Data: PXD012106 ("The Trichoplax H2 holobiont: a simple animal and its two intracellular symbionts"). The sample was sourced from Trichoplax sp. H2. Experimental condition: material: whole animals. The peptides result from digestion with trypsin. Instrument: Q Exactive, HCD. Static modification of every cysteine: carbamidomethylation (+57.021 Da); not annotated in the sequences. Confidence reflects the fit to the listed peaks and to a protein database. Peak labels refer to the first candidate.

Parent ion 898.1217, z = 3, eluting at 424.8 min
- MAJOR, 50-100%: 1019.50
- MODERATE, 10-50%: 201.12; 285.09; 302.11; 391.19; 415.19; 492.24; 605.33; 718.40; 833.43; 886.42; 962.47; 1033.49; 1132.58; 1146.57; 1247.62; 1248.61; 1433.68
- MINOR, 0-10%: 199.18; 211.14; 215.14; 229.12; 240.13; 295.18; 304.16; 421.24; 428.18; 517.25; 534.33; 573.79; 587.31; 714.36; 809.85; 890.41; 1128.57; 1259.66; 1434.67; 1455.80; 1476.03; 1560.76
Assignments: 1019.50 (y9+) | 492.24 (y4+) | 1247.62 (y11+) | 605.33 (y5+) | 1132.58 (y10+) | 1033.49 (b10+) | 391.19 (y3+) | 201.12 (internal-DI-CO) | 718.40 (y6+) | 302.11 (internal-WD) | 962.47 (y8+) | 1433.68 (y12+) | 833.43 (y7+) | 1146.57 (b11+) | 886.42 (b9+) | 229.12 (internal-DI) | 304.16 (y2+) | 1259.66 (b12+) | 1128.57 (b11-H2O+) | 240.13 (b3-H2O+) | 1560.76 (b14+) | 587.31 (y5-H2O+) | 215.14 (internal-LT)
First choice: IGSVGQDTQFLLWDIGEDILTSER
Estimated confidence: 99%
PTMs: none
Chemical formula: C119H186N30O41
Calculated monoisotopic mass: 2691.3392 Da
Error: +1.5 ppm
Bonds covered: 14 of 23
Protein: Uncharacterized protein (TRIADDRAFT_26155, B3S0J2)
Position in protein: 357-380
Precursor neutral mass: 2691.343 Da
Order taken from the database: I1-Q9, E23-R24